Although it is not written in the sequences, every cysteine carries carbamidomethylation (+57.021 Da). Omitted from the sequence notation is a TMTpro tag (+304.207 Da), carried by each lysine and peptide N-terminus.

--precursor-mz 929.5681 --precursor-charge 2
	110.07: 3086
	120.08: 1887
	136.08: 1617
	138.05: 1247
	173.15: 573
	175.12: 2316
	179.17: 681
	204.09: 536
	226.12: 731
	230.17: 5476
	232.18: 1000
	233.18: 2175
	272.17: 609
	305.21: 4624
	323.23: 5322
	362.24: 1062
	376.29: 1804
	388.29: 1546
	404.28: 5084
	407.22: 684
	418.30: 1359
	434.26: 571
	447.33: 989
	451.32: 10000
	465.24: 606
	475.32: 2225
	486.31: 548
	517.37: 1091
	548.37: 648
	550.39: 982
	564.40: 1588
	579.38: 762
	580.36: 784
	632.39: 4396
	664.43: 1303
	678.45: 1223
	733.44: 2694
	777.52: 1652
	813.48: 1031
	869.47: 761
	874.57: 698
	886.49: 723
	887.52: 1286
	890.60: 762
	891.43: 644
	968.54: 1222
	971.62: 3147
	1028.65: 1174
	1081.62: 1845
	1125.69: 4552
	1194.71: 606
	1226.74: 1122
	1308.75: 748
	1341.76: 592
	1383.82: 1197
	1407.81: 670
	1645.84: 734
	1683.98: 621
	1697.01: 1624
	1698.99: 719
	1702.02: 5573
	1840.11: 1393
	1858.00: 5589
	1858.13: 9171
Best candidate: VLDTPGPPVNLK [99%]
Mods: only the fixed ones
Formula: C73[13C]14H146N16[15N]4O23
Theoretical neutral mass: 1857.1221 Da
Intensity explained: 48%
Cleavages seen: 11 of 11
Protein's organism: Python bivittatus
Order taken from the database: none
Peaks accounted for:
m/z 305.21: cleaved tag
m/z 376.29: a1
m/z 404.28: b1
m/z 451.32: y1
m/z 486.31: y6(2+)
m/z 517.37: b2
m/z 564.40: y2
m/z 632.39: b3
m/z 678.45: y3
m/z 733.44: b4
m/z 777.52: y4
m/z 874.57: y5
m/z 887.52: b6
m/z 971.62: y6
m/z 1028.65: y7
m/z 1081.62: b8
m/z 1125.69: y8
m/z 1226.74: y9
m/z 1341.76: y10
m/z 1407.81: b11
m/z 1858.13: precursor

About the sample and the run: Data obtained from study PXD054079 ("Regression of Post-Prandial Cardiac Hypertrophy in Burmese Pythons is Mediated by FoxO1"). Sample source (organism): Python bivittatus. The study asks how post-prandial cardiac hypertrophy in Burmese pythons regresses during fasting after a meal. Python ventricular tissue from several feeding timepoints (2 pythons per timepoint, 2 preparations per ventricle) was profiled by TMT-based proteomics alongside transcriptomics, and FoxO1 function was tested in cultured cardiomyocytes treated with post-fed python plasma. Sample conditions: material: heart ventricle tissue; mixed: pooled feeding timepoints (TMT multiplex). Enzyme used for proteolysis: trypsin. For these measurements the instrument was Q Exactive HF-X. Fragment m/z values are singly charged equivalents where a charge could be assigned, and as recorded otherwise.